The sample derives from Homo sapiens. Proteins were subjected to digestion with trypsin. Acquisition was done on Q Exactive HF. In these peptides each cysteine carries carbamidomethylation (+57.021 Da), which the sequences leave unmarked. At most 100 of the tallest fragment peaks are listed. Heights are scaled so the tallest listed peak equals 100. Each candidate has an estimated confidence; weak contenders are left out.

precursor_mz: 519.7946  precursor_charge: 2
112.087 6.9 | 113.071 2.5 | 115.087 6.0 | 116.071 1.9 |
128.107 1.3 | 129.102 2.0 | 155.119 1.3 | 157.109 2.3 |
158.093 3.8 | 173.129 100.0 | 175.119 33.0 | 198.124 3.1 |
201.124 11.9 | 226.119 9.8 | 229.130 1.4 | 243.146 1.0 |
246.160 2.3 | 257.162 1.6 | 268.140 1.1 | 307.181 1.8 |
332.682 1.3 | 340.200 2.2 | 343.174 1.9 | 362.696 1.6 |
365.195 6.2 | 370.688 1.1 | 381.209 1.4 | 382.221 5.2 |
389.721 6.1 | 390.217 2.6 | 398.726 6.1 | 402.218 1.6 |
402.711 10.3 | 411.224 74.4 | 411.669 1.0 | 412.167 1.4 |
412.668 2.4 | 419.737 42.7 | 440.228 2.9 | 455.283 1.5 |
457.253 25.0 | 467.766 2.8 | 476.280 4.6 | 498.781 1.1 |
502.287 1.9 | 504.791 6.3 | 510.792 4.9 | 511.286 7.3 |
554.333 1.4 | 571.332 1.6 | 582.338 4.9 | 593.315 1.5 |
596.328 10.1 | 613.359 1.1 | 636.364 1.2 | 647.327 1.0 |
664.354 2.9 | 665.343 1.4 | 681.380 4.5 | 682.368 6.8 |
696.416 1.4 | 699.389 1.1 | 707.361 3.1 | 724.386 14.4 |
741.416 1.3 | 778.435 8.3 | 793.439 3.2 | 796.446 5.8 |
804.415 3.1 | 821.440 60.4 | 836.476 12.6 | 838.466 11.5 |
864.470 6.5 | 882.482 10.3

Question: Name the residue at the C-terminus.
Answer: Arginine (R).

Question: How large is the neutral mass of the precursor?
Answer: The m/z less the proton mass (1.00728), all multiplied by 2, is 1037.575 Da.

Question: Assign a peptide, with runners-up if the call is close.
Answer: SLPQRPNAR
Confidence in the match: near certain, 99%

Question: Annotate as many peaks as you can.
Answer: 173.129 -> a(2), 411.224 -> y(7)-NH3^2, 821.440 -> y(7)-NH3, 419.737 -> y(7)^2, 175.119 -> y(1), 457.253 -> y(4), 724.386 -> y(6)-NH3, 836.476 -> a(8), 201.124 -> b(2), 838.466 -> y(7), 596.328 -> y(5)-NH3, 226.119 -> internal PQ, 511.286 -> precursor-NH3^2, 112.087 -> immonium R-NH3, 864.470 -> b(8), 382.221 -> internal PQR, 582.338 -> b(5), 510.792 -> precursor-H2O^2, 476.280 -> y(8)^2, 158.093 -> y(1)-NH3, 793.439 -> b(7), 198.124 -> internal PQ-CO, 440.228 -> y(4)-NH3, 664.354 -> internal PQRPNA, 467.766 -> y(8)-NH3^2, 157.109 -> y(1)-H2O, 246.160 -> y(2), 340.200 -> b(6)^2, 343.174 -> y(3)-NH3, 307.181 -> y(5)^2, 362.696 -> y(6)-NH3^2, 593.315 -> internal PQRPN, 229.130 -> y(4)^2, 741.416 -> y(6), 613.359 -> y(5)

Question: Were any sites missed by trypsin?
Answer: Count: 0.